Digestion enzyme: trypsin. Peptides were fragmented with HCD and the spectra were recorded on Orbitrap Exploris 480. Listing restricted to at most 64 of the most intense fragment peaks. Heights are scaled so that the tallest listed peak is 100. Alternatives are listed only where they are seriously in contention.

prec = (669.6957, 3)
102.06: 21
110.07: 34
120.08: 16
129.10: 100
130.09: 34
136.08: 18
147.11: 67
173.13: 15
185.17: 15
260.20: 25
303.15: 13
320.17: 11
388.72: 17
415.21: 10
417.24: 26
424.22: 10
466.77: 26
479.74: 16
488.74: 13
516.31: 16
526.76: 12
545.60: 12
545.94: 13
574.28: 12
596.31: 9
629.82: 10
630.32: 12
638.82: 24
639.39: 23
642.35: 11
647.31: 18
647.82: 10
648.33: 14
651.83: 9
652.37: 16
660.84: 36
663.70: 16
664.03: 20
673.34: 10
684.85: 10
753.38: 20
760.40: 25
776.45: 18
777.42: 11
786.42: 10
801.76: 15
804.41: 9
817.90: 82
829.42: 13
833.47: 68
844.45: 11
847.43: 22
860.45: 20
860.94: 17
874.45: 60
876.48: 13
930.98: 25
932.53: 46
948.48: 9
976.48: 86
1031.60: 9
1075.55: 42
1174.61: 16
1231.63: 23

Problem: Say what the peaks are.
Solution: 147.11 y1+ | 260.20 y2+ | 776.45 y6+ | 388.72 y6++ | 833.47 y7+ | 417.24 y7++ | 932.53 y8+ | 466.77 y8++ | 1031.60 y9+ | 516.31 y9++ | 844.45 y15++ | 320.17 b2+ | 647.31 b5+ | 760.40 b6+ | 847.43 b7+ | 424.22 b7++ | 976.48 b8+ | 488.74 b8++ | 1075.55 b9+ | 1174.61 b10+ | 1231.63 b11+ | 684.85 b12++ | 753.38 b13++ | 817.90 b14++ | 874.45 b15++ | 930.98 b16++ | 129.10 y1-H2O+ | 130.09 y1-NH3+ | 303.15 b2-NH3+ | 829.42 b7-H2O+ | 415.21 b7-H2O++ | 479.74 b8-H2O++ | 948.48 a8+ | 664.03 precursor-NH3+++ | 102.06 imm. E | 110.07 imm. H | 136.08 imm. Y

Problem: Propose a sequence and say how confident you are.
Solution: YRPETLSEVVGHHEIIK (high)

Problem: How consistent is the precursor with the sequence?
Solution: Calc. m/z 669.6935, error +3.4 ppm.

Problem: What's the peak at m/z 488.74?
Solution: For m/z 488.74, the assignment is b8++: the first 8 residues (YRPETLSE), charge 2+.